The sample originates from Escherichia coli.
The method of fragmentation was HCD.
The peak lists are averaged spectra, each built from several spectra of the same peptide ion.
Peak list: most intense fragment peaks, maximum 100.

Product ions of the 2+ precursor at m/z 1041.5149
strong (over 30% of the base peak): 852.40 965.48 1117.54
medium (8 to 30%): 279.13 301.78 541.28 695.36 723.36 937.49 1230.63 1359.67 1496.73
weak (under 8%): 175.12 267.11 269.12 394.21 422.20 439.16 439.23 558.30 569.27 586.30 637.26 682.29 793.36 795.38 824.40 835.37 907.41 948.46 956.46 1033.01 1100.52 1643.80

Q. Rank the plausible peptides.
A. LGGPNFHEIPINRPTC(cam)PY
P(correct): 0.99
Other candidates: none

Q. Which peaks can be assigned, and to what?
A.
* 267.11 = int HE
* 269.12 = int GPN
* 279.13 = y2
* 422.20 = b5-17
* 439.16 = y3
* 439.23 = b5
* 558.30 = a6
* 569.27 = b6-17
* 586.30 = b6
* 637.26 = y5
* 695.36 = a7
* 723.36 = b7
* 793.36 = y6
* 824.40 = a8
* 835.37 = b8-17
* 852.40 = b8
* 907.41 = y7
* 937.49 = a9
* 948.46 = b9-17
* 956.46 = y16^2
* 965.48 = b9
* 1033.01 = precursor-17^2
* 1100.52 = y9-17
* 1117.54 = y9
* 1230.63 = y10
* 1359.67 = y11
* 1496.73 = y12